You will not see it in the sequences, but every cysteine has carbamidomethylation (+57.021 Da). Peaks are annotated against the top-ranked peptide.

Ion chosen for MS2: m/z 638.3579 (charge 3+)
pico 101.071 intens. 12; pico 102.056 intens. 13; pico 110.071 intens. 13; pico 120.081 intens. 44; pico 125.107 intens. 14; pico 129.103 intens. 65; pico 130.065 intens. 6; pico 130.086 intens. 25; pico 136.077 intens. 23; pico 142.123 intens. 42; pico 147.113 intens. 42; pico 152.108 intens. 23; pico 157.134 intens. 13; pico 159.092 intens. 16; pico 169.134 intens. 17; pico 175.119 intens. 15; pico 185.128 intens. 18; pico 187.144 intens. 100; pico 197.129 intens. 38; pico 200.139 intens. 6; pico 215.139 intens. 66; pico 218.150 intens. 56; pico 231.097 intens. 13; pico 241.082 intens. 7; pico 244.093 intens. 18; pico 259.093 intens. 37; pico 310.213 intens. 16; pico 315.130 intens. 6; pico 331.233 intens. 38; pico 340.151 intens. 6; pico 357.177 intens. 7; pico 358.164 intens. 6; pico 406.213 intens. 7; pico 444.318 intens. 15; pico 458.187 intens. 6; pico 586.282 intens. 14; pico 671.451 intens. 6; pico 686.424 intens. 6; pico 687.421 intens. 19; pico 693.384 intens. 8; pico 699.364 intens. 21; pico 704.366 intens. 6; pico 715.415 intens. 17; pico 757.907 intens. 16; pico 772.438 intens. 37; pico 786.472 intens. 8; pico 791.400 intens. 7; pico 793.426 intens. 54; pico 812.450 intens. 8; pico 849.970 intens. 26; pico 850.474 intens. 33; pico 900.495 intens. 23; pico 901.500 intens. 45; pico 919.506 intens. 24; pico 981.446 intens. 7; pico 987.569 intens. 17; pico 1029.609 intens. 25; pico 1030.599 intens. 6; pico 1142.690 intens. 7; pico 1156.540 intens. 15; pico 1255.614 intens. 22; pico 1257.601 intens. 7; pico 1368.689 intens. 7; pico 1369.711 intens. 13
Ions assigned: no ion series assigned
Suggested sequence: none found
Observed mass: 1912.052 Da

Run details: The protease here was trypsin. Mass spectrometer used: Q Exactive.